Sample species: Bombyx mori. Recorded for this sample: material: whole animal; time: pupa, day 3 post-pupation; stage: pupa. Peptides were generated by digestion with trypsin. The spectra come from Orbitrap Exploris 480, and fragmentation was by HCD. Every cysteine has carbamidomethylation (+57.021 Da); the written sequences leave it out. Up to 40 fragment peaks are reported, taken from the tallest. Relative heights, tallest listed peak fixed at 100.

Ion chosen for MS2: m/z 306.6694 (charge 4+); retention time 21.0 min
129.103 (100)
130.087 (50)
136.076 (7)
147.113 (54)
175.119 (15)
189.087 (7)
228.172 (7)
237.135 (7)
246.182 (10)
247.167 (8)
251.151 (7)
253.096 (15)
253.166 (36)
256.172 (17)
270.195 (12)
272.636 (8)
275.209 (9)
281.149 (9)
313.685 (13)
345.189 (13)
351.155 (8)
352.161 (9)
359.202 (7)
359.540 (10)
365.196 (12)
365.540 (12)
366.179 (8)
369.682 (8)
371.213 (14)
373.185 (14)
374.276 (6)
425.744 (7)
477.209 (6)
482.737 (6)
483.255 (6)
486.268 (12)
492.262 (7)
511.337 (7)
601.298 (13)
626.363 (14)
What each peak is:
147.113: y1 +K
246.182: y2 +V
129.103: y1-H2O
130.087: y1-NH3
228.172: y2-H2O
482.737: y8-H2O 2+
Likeliest peptide: LKEHGHEFVK
Conf.: 0.60
Other contenders: anything else [0.40]
Further peaks fit a co-eluting peptide: LRSEIDHVKK [z=4] - b2 270.195, y2 275.209, y3 374.276, b4 486.268, y4 511.337, y5 626.363